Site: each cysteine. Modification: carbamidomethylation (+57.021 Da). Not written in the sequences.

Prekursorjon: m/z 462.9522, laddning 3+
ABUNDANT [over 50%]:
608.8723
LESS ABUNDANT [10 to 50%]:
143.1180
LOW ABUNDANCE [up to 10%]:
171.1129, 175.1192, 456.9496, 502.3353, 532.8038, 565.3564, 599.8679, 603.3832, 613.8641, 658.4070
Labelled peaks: 175.1192 y1 +R, 502.3353 y4 +TLL, 603.3832 y5 +T, 565.3564 y10 2+, 608.8723 y11 2+ +S, 658.4070 y12 2+ +V, 171.1129 b2 +AV, 599.8679 y11-H2O 2+, 143.1180 a2, 456.9496 prec-H2O 3+
Leading candidate: AVSGLRSLTTLLR (prob. 0.99)
Chemical formula: C60H111N19O18 | Error: -0.5 ppm | Share of listed intensity explained: 98% | Cleavages seen: 6 of 12 | Neutral mass: 1385.835 Da | Order taken from the database: G4-L8, T10-L12

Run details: Experimental condition: run type: standard. Ion dissociation was performed by HCD. Source: synthetic peptides.